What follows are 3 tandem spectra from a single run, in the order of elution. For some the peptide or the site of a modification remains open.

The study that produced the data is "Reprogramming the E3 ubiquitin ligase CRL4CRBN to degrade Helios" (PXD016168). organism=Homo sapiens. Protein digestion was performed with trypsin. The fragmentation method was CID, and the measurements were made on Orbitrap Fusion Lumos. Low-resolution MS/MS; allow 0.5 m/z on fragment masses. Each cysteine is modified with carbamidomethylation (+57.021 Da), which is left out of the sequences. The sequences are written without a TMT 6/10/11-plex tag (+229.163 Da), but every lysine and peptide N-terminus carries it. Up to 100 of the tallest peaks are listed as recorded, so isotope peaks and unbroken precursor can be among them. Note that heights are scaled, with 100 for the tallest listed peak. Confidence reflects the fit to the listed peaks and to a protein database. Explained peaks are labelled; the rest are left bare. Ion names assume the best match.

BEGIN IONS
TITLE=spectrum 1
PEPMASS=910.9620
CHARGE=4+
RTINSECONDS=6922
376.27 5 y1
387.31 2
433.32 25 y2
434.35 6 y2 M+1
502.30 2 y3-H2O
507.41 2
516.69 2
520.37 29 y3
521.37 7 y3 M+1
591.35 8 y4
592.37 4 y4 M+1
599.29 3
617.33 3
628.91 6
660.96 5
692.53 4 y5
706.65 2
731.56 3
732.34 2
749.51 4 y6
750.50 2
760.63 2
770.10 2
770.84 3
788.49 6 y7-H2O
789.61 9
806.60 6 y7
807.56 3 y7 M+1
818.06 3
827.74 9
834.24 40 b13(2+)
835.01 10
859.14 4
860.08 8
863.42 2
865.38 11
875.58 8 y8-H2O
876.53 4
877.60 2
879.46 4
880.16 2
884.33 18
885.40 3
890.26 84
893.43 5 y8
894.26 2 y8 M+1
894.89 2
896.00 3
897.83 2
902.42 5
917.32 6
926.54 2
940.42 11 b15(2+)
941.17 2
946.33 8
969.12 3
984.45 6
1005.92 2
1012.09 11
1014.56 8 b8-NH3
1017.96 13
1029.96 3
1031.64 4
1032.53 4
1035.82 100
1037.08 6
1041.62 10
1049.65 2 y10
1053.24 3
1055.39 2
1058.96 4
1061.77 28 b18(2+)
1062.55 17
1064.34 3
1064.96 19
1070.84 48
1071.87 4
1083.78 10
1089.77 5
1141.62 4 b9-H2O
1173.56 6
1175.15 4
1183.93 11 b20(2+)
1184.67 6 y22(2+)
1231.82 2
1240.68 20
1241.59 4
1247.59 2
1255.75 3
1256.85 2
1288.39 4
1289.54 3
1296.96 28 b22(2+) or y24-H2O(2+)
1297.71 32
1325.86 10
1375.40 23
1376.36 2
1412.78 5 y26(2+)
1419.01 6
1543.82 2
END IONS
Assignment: AGDSEQTLQNHQQPN[+0.9840]GGEPFLIGVSGGTASGK (weak); or AGDSEQ[+0.9840]TLQNHQQPNGGEPFLIGVSGGTASGK (very weak); or AGDSEQTLQN[+0.9840]HQQPNGGEPFLIGVSGGTASGK (very weak); or AGDSEQTLQNHQQ[+0.9840]PNGGEPFLIGVSGGTASGK (very weak)
Positional isomers that this scan does not fully resolve.

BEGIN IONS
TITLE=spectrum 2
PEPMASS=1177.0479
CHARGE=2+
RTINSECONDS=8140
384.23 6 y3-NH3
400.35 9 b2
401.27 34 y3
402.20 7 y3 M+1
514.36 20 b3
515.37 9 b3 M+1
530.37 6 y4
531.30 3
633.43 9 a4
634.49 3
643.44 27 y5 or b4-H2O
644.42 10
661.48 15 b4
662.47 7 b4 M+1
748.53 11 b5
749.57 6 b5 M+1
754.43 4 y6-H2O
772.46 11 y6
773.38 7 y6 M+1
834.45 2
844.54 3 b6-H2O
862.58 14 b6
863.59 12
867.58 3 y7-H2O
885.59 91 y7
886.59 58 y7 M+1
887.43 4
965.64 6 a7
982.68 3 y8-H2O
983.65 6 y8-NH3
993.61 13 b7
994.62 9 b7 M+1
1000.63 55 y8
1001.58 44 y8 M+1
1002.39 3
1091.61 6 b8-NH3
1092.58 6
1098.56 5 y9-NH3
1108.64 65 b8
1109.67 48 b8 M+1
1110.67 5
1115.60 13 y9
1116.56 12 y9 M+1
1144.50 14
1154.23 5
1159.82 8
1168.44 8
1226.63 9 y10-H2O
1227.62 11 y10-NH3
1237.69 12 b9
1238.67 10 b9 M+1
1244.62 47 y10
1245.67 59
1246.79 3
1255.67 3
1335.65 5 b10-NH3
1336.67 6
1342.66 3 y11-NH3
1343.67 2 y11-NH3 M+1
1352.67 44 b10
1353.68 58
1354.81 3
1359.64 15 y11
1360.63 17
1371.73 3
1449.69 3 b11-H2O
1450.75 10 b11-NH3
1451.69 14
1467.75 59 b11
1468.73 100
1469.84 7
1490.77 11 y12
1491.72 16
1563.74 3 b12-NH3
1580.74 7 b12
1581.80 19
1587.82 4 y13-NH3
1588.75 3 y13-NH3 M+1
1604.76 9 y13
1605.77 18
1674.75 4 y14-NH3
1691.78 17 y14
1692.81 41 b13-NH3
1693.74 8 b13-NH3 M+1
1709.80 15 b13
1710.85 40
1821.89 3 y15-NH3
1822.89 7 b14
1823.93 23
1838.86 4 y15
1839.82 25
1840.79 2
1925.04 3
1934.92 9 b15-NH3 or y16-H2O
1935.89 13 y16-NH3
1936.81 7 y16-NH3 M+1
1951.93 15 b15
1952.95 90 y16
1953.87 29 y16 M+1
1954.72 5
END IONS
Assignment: VANFSNMDEDDIELEPER at M+1 (strong)
Bonds covered: 14 of 17; Residues whose order the peaks leave open: V1-A2, P16-R18

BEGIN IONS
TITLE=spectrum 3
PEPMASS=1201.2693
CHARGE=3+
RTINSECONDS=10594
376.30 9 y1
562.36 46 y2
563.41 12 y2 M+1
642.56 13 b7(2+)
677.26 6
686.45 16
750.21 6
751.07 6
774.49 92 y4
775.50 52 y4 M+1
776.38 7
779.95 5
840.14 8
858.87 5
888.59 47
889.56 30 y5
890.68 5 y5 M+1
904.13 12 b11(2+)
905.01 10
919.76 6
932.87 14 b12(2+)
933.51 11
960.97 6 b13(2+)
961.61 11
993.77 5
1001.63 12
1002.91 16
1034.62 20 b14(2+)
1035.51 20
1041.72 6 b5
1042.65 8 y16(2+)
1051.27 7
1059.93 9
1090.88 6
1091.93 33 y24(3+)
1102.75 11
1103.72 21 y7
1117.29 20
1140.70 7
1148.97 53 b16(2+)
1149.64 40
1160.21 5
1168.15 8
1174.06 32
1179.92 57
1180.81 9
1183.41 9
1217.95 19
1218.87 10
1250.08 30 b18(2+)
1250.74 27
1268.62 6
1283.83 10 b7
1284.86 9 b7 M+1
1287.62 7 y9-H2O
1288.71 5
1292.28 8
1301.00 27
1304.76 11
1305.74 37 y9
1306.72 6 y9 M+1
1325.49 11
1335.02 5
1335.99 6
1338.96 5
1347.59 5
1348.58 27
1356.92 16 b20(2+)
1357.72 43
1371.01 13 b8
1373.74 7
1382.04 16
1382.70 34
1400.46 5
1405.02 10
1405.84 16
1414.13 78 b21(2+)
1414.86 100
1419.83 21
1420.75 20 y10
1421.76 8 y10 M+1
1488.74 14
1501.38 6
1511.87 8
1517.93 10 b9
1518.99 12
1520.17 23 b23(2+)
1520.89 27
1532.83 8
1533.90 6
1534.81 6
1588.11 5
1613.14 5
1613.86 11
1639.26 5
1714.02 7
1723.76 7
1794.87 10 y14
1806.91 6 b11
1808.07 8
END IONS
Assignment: VKPEELESFCEGGM[+15.9949]LDSDTLN[+0.9840]PDWK at M+1 (moderate); or VKPEELESFCEGGM[+15.9949]LDSDTLNPDWK at M+2 (very weak)
A deamidated peptide is hard to tell from a heavier isotope of the unmodified one.